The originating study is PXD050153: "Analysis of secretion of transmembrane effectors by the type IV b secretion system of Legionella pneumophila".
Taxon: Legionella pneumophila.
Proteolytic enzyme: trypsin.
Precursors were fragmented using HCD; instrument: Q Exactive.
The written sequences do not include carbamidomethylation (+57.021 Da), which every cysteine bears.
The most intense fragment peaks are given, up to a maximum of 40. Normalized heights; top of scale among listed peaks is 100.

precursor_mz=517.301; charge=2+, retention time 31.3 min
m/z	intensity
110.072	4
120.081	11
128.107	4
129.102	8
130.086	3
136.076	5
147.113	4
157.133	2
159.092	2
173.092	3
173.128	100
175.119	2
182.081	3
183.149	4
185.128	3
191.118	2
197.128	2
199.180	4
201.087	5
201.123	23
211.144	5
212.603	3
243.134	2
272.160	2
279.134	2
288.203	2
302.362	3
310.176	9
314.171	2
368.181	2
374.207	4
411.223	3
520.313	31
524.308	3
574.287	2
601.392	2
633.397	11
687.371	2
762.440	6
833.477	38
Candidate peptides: {"SIAELPLYK": "about even, 50%", "SIAEIPLYK": "about even, 50%"}
Precursor neutral mass: 1032.587 Da
Ions assigned (top candidate): {"129.102": "y1-H2O", "130.086": "y1-NH3", "136.076": "Imm-Y", "147.113": "y1", "157.133": "int(IA-CO)", "173.092": "int(AE-CO)", "173.128": "a2", "183.149": "int(LP-CO)", "185.128": "int(IA)", "201.087": "int(AE)", "201.123": "b2", "211.144": "int(LP)", "243.134": "int(EL)", "272.160": "b3", "310.176": "y2", "314.171": "int(IAE)", "374.207": "int(PLY)", "411.223": "int(AELP)", "520.313": "y4", "633.397": "y5", "762.440": "y6", "833.477": "y7"}